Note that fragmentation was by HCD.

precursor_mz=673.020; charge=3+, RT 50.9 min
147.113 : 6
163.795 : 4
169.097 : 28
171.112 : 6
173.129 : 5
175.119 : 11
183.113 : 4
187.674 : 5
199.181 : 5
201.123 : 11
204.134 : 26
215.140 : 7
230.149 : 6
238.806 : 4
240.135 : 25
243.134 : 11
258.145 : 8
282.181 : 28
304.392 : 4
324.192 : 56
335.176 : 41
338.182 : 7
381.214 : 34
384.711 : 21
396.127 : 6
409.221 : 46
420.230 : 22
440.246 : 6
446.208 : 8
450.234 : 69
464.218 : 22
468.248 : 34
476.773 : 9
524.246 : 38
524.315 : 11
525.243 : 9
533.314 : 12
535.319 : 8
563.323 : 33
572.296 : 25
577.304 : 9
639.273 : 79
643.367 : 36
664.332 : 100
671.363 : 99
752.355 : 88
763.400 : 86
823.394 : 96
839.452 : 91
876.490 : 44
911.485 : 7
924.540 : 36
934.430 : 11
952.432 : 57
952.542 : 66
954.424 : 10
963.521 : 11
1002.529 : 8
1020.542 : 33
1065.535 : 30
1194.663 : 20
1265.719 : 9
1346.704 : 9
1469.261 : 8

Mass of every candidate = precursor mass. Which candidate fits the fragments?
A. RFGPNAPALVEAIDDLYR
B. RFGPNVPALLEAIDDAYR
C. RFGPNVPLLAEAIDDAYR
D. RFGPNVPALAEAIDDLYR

Answer: B (RFGPNVPALLEAIDDAYR). Matched b and y fragment ions: 3 for A, 18 for B, 15 for C and 11 for D.

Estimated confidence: 0.99
Ion assignments: 175.12 y1 | 338.18 y2 | 409.22 y3 | 524.25 y4 | 639.27 y5 | 752.36 y6 | 823.39 y7 | 952.43 y8 | 1346.70 y12 | 572.30 b5 | 671.36 b6 | 384.71 b7 2+ | 839.45 b8 | 420.23 b8 2+ | 952.54 b9 | 476.77 b9 2+ | 533.31 b10 2+ | 1194.66 b11 | 934.43 y8-H2O | 440.25 b4-H2O | 524.32 b10-H2O 2+ | 643.37 a6 | 924.54 a9 | 169.10 internal PA | 215.14 internal LE-CO | 243.13 internal LE | 282.18 internal PAL